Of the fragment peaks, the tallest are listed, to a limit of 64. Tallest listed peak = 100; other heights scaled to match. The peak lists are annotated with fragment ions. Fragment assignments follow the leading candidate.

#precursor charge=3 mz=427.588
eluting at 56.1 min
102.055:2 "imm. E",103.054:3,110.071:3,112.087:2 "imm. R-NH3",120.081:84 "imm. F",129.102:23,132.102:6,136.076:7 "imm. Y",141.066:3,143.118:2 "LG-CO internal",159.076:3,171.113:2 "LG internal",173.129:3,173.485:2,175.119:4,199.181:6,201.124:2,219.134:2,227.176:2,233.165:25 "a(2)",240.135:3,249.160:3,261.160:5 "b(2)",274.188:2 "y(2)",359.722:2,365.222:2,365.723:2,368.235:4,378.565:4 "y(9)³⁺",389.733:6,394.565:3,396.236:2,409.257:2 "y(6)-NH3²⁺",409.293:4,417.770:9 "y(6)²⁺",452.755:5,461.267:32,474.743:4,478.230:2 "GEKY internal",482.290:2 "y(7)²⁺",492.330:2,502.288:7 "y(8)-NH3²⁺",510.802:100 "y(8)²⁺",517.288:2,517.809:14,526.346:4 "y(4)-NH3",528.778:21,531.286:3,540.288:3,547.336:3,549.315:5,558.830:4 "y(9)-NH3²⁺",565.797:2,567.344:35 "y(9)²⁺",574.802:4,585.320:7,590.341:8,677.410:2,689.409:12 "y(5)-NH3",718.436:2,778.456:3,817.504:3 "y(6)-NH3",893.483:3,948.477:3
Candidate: FLGEKYIRRV (prob. 99%)
Mods: none | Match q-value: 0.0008 | From protein: Large ribosomal subunit protein uL6 (RPL9, P32969) | Taxon: Homo sapiens | Observed mass: 1279.742 Da

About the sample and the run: Sample organism: Homo sapiens. Experimental condition: run type: fraction series; strain: SK-N-MC expressing HLA-A*02:01; material: cells; health: Ewing sarcoma; treatment: interferon gamma; dose: 100 IU/mL; time: 24 h; extract: HLA class I peptides (bb7.2 immunoprecipitation); fraction: 1. Was there a digestion step? No, the peptides were measured without protease treatment. MS/MS on Orbitrap Fusion, fragmentation by HCD.